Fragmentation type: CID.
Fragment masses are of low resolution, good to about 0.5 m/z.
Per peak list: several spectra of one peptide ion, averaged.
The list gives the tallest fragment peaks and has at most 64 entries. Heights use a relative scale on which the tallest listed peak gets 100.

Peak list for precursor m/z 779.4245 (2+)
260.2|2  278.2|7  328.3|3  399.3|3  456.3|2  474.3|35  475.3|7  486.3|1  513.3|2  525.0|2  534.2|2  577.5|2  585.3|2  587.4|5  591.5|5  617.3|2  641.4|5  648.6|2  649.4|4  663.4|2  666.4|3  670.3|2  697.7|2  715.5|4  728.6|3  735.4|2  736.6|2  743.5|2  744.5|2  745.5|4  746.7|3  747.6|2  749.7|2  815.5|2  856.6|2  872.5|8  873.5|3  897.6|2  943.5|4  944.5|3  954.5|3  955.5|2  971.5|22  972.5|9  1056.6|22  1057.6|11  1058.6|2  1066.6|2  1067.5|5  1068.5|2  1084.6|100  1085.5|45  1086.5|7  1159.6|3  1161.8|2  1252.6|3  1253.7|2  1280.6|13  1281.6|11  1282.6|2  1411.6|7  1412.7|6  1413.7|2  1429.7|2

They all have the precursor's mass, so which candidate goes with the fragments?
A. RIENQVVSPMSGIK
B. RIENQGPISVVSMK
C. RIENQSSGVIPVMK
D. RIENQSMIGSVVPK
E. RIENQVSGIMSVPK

Which one? C, RIENQSSGVIPVMK.

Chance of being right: 0.99
Ion assignments: 1084.6 -> b10, 1085.5 -> b10 iso1, 474.3 -> y4, 971.5 -> b9, 1056.6 -> a10, 1280.6 -> b12, 1281.6 -> b12 iso1, 972.5 -> b9 iso1, 872.5 -> b8, 475.3 -> y4 iso1, 278.2 -> y2, 1067.5 -> b10-NH3, 587.4 -> y5, 641.4 -> b5, 943.5 -> a9, 873.5 -> b8 iso1, 1159.6 -> y11, 954.5 -> b9-NH3, 399.3 -> b3, 456.3 -> y4-H2O, 815.5 -> b7, 743.5 -> y7, 1068.5 -> b10-NH3 iso1, 1066.6 -> b10-H2O, 955.5 -> b9-NH3 iso1, 260.2 -> y2-H2O, 513.3 -> b4